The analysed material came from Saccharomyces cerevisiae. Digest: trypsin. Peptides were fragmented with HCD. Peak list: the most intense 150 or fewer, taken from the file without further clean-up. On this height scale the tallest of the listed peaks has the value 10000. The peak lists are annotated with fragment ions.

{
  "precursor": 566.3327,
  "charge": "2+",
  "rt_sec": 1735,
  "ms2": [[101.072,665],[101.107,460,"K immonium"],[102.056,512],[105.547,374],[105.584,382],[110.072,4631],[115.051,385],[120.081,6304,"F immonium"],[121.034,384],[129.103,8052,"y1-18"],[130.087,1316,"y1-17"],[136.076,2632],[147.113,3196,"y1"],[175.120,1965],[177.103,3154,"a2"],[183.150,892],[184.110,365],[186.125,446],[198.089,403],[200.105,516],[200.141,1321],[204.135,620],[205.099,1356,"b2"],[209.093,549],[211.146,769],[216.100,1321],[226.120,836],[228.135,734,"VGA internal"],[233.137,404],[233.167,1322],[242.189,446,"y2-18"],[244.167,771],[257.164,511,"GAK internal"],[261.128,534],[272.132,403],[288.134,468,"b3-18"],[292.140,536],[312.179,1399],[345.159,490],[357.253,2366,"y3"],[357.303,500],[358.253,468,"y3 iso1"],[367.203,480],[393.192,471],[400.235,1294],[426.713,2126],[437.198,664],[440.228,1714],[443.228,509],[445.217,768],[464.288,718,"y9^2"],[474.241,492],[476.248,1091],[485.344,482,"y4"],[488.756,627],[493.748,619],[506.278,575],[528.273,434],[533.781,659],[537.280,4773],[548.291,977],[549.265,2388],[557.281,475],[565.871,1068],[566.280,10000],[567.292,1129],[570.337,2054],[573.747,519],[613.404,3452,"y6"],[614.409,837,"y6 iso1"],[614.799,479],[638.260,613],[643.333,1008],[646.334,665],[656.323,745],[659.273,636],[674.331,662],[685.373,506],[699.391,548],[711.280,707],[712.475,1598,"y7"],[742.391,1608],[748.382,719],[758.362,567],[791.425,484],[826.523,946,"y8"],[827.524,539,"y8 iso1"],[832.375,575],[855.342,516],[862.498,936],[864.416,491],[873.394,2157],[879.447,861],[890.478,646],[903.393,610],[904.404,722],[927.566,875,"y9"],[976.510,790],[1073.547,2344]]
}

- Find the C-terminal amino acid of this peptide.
  Lysine, i.e. K.

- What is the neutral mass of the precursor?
  It is 1130.651 Da, since (m/z − 1.00728) × 2 gives that value.

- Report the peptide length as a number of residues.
  11 amino acid residues.

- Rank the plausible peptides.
  GFTNVGAKPLK
Match confidence: secure

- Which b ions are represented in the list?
  b2.

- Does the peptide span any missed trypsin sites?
  No, none.

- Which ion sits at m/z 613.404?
  For m/z 613.404, the assignment is y6: the last 6 residues (GAKPLK), charge 1+.

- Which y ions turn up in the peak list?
  y1, y3, y4, y6, y7, y8 and y9.